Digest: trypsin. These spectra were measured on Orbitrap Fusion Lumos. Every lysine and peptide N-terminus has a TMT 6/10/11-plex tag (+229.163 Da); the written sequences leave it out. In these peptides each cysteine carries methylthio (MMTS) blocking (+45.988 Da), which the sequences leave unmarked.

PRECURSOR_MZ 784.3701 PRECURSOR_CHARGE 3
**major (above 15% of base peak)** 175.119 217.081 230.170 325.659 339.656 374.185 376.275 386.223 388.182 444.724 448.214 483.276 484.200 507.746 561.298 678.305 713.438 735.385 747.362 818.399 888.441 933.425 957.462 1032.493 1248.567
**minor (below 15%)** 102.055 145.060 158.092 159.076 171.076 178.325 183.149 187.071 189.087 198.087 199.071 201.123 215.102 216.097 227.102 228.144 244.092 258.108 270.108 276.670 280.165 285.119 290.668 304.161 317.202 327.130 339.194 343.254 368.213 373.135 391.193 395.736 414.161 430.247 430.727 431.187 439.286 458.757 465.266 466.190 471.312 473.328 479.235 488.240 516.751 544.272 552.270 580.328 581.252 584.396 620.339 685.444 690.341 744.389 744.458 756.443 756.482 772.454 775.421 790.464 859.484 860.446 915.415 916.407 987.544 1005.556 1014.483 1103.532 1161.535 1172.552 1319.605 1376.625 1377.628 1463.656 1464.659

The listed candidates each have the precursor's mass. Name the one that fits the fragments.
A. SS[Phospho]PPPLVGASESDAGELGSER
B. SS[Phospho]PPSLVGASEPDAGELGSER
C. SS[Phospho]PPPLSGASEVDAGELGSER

It's C: SS[Phospho]PPPLSGASEVDAGELGSER. The counts of b and y ions that match are 16 for A, 14 for B and 23 for C.

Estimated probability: 0.95
Peak labels:
* 102.055 = Imm-E
* 145.060 = int(SG)
* 158.092 = y1-NH3
* 159.076 = int(AS)
* 175.119 = y1
* 187.071 = int(DA)
* 189.087 = int(SE-CO)
* 199.071 = int(SE-H2O)
* 201.123 = int(LS)
* 215.102 = int(VD)
* 216.097 = y4-NH3++
* 217.081 = int(SE)
* 230.170 = tag ion
* 244.092 = int(DAG)
* 258.108 = int(AGE)
* 304.161 = y2
* 317.202 = b1
* 373.135 = int(DAGE)
* 374.185 = y7++
* 386.223 = b2-H3PO4
* 391.193 = y3
* 431.187 = y4-NH3
* 448.214 = y4
* 466.190 = b2-H2O
* 483.276 = b3-H3PO4
* 484.200 = b2
* 507.746 = y10-H2O++
* 516.751 = y10++
* 544.272 = y5-NH3
* 561.298 = y5
* 580.328 = b4-H3PO4
* 581.252 = b3
* 678.305 = b4
* 690.341 = y6
* 747.362 = y7
* 790.464 = b6-H3PO4
* 818.399 = y8
* 860.446 = a6
* 888.441 = b6
* 915.415 = y9-H2O
* 916.407 = y9-NH3
* 933.425 = y9
* 957.462 = b7-H2O
* 1005.556 = b9-H3PO4
* 1014.483 = b8-H2O
* 1032.493 = b8
* 1103.532 = b9
* 1161.535 = y11
* 1172.552 = b10-H2O
* 1248.567 = y12
* 1319.605 = b11
* 1376.625 = y14
* 1377.628 = y14 13C
* 1463.656 = y15
* 1464.659 = y15 13C